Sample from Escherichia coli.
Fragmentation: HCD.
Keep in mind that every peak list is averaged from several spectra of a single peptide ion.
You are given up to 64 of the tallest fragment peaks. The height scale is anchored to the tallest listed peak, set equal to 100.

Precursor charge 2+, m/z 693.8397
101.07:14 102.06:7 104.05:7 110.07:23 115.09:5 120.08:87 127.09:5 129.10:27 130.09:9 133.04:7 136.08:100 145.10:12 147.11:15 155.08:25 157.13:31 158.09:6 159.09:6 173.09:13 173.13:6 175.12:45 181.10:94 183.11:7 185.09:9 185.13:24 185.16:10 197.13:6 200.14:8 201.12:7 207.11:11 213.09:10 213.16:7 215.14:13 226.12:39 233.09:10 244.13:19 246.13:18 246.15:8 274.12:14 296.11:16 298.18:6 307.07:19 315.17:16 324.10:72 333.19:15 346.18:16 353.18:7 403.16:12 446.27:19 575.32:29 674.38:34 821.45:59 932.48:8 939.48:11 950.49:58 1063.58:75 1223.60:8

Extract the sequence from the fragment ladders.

The precursor appears at m/z 693.8397 with charge 2+; its neutral mass is 1385.665 Da.

y series read C-terminus first; origin at water plus a proton (19.018):
y1 175.12: +156.10 = R
y2 246.15: +71.03 = A
y3 333.19: +87.04 = S
y4 446.27: +113.08 = L/I
y5 575.32: +129.05 = E
y6 674.38: +99.06 = V
y7 821.45: +147.07 = F
y8 950.49: +129.04 = E
y9 1063.58: +113.09 = L/I
y ion 1223.60: +160.02 = a gap, perhaps C + G
From the end of the y ladder to the whole peptide (MH+): 163.07 = Y

What the steps support is Y{160.02}LEFVELSAR; they leave the rest open. L is written for L/I.

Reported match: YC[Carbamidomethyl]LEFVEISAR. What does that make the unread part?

C[Carbamidomethyl] weighs 160.031, for the gap of 160.02.
Whole peptide: calculated 1385.665 Da, measured 1385.665.

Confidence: 0.99
Peaks accounted for: imm. E (102.06), imm. F (120.08), imm. C(cam) (133.04), imm. Y (136.08), y1-NH3 (158.09), int IS-CO (173.13), y1 (175.12), int IS-H2O (183.11), int IS (201.12), int C[Carbamidomethyl]L-CO (246.13), y2 (246.15), int C[Carbamidomethyl]L (274.12), a2 (296.11), b2 (324.10), y3 (333.19), int C[Carbamidomethyl]LE (403.16), y4 (446.27), y5 (575.32), y6 (674.38), y7 (821.45), y8-H2O (932.48), y8 (950.49), y9 (1063.58), y10 (1223.60)